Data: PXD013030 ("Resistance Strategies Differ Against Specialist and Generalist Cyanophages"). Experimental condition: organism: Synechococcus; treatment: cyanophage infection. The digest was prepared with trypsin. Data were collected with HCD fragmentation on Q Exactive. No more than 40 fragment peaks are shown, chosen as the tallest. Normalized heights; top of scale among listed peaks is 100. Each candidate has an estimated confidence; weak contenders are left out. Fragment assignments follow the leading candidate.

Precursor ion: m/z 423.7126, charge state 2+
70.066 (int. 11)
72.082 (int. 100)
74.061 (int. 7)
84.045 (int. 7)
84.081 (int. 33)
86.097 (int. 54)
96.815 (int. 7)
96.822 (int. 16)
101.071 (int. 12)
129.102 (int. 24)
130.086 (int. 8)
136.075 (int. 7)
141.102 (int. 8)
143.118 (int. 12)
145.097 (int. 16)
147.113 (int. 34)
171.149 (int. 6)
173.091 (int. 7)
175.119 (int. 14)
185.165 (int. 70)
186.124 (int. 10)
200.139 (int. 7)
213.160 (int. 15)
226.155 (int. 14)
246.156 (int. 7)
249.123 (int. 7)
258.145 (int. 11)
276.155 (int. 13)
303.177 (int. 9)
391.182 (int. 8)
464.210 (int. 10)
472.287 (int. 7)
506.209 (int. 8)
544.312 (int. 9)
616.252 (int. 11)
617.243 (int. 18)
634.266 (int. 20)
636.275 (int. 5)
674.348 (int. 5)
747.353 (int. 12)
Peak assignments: y1 +K at 147.113, y2 +E at 276.155, y3 +D at 391.182, y4 +D at 506.209, y5 +Q at 634.266, y6 +L at 747.353, b2 +VL at 213.160, y1-H2O at 129.102, y1-NH3 at 130.086, y2-H2O at 258.145, y5-H2O at 616.252, y5-NH3 at 617.243, a2 at 185.165, imm V at 72.082, imm E-H2O at 84.045, imm K-NH3 at 84.081, imm L/I at 86.097, imm Q at 101.071
Best hit: VLQDDEK (confidence 99%)
Theoretical neutral mass: 845.4131 Da
Precursor mass error: -2.9 ppm
Share of listed intensity explained: 69%
Measured neutral mass: 845.411 Da